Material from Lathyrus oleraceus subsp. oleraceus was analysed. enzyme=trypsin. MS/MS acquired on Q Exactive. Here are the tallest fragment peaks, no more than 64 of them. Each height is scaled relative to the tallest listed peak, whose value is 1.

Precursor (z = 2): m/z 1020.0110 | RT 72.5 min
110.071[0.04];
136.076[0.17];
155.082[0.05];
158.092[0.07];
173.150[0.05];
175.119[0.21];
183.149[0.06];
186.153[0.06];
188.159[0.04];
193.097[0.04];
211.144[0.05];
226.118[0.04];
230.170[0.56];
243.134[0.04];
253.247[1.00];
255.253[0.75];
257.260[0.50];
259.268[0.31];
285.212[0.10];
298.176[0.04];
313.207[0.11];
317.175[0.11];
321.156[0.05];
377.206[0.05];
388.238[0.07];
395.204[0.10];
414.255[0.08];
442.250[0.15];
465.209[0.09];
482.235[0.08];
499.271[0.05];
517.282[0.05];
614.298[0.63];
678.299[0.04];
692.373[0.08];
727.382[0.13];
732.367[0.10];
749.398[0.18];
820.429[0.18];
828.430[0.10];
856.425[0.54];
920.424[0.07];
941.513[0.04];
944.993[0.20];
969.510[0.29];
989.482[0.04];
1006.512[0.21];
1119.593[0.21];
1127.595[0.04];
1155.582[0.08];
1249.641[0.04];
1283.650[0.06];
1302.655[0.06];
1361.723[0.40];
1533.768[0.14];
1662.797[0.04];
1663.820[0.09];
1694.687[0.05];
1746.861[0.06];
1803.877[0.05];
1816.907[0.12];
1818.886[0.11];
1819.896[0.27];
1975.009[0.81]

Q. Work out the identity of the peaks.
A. y1 175.119 | y3 395.204 | y4 482.235 | y6 692.373 | y7 749.398 | y8 820.429 | y9 1006.512 | y10 1119.593 | y12 1361.723 | y14 1533.768 | b1 377.206 | b4 678.299 | b6 920.424 | y1-NH3 158.092 | y2-NH3 321.156 | y4-NH3 465.209 | y7-NH3 732.367 | y9-NH3 989.482 | b2-CH4SO 442.250 | b3-CH4SO 499.271 | b4-CH4SO 614.298 | b5-CH4SO 727.382 | b6-CH4SO 856.425 | b7-CH4SO 969.510 | b8-CH4SO 1155.582 | b10-CH4SO 1283.650 | int. AGP 226.118 | int. PLS 298.176 | imm Y 136.076 | whole tag 230.170

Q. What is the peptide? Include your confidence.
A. [TMT6plex]-M[Oxidation]EGDLEIWAGPLSGYR (99%)

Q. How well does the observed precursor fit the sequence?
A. We calculate m/z 1020.0089, so the error is +2.0 ppm.

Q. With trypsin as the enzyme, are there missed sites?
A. Count: 0.

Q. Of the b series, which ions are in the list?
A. b1, b4 and b6.